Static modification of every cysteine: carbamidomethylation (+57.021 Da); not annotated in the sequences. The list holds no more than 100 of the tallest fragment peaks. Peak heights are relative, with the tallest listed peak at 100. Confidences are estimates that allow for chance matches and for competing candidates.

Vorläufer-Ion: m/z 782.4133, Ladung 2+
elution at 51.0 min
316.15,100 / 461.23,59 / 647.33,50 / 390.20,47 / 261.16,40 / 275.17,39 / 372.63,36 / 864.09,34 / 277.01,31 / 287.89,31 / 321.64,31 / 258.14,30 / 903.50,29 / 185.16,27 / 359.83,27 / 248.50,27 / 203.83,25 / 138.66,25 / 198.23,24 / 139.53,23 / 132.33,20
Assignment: SDLVELFLSVADQK
ID confidence: 90%
Modifications: none
Formula: C70H114N16O24
Error: -4.6 ppm
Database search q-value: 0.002
Protein match: Phosphoribosylamine--glycine ligase (purD, A5FL49)
Protein positions: 308-321
Species: Flavobacterium johnsoniae
Measured neutral mass: 1562.812 Da
Peak assignments: y2-NH3 (258.14) | int(LF) (261.16) | y2 (275.17) | b3 (316.15) | y3 (390.20) | y4 (461.23) | y6 (647.33)

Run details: The sample was obtained from Flavobacterium johnsoniae UW101. Experimental condition: strain: UW101; material: soluble fraction; extract: SDS-PAGE gel bands, trypsin digest. Peptides were produced with trypsin as the protease. Instrument used: Orbitrap Fusion Lumos.